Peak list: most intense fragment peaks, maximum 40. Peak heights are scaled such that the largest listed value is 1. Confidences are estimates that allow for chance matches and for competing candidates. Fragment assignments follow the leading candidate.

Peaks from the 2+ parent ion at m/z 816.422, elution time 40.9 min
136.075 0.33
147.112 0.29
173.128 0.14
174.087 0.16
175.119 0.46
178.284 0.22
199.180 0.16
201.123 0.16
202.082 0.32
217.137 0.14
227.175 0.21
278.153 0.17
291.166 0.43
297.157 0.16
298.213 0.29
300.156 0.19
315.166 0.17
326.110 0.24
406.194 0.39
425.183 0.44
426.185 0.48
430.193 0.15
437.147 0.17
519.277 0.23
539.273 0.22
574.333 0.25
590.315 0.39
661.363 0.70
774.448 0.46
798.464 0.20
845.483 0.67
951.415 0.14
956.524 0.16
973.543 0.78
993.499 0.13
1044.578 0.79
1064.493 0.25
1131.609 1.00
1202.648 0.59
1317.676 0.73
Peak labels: y1 (175.119); y6 (574.333); y7 (661.363); y8 (774.448); y9 (845.483); y10 (973.543); y11 (1044.578); y12 (1131.609); y13 (1202.648); y14 (1317.676); b2 (202.082); b3 (315.166); b4 (430.193); y10-NH3 (956.524); b3-H2O (297.157); a2 (174.087); int(SL-CO) (173.128); int(SL) (201.123); int(LN[Deamidated]A) (300.156)
Peptide call: NSLN[Deamidated]ASAQAISGTGALR, probability 99%
Theoretical neutral mass: 1630.8275 Da
Bond coverage: 11 of 16
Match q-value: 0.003

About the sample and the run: Metaproteomic survey of the coral holobiont in nine reef-building coral species sampled as apparently healthy colonies or colonies with Stony Coral Tissue Loss Disease (SCTLD), to find molecular traits of disease progression shared across species. The runs here cover six species. Experimental condition: organism: Meandrina meandrites; material: coral nubbin (tissue with skeleton). Digested with trypsin. The instrument was Orbitrap Fusion Lumos.